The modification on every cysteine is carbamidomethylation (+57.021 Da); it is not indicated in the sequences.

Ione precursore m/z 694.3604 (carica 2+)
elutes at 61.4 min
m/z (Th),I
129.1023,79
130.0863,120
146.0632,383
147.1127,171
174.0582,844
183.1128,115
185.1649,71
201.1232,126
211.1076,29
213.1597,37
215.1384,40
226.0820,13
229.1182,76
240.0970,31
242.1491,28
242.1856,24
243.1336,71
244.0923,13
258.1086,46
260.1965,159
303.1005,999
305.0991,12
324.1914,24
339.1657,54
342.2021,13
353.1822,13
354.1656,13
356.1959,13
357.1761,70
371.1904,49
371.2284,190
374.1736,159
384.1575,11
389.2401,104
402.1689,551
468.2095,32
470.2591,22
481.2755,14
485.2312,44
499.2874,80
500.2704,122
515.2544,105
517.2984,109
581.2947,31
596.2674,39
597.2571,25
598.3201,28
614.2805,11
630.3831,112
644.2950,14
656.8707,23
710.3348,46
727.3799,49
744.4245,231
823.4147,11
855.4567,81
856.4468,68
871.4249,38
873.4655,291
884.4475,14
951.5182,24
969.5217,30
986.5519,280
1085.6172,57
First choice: (ac)-MEVLENLQELK (0.99)
Chemical formula: C60H102N14O21S; Theoretical neutral mass: 1386.7065 Da; Mass error: -0.2 ppm; Matched intensity: 93%; Species: Homo sapiens; Observed mass: 1386.706 Da; Order not shown by the fragments: none
Ions assigned:
mz,ion
147.1127,y1
260.1965,y2
389.2401,y3
517.2984,y4
630.3831,y5
744.4245,y6
873.4655,y7
986.5519,y8
1085.6172,y9
174.0582,b1
303.1005,b2
402.1689,b3
515.2544,b4
644.2950,b5
871.4249,b7
129.1023,y1-H2O
130.0863,y1-NH3
242.1856,y2-H2O
371.2284,y3-H2O
499.2874,y4-H2O
500.2704,y4-NH3
855.4567,y7-H2O
856.4468,y7-NH3
969.5217,y8-NH3
384.1575,b3-H2O
146.0632,a1
374.1736,a3
185.1649,VL-CO internal
201.1232,EV-CO internal
211.1076,EV-H2O internal
213.1597,VL internal
215.1384,LE-CO internal
226.0820,EN-H2O internal
229.1182,EV internal
240.0970,QE-H2O internal
242.1491,LQ internal
243.1336,LE internal
244.0923,EN internal
258.1086,QE internal
324.1914,EVL-H2O internal
339.1657,LEN-H2O internal
342.2021,EVL internal
353.1822,LQE-H2O internal
357.1761,LEN internal
371.1904,LQE internal
470.2591,LENL internal
485.2312,ENLQ internal

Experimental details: The sample was taken from Homo sapiens. The method of fragmentation was HCD.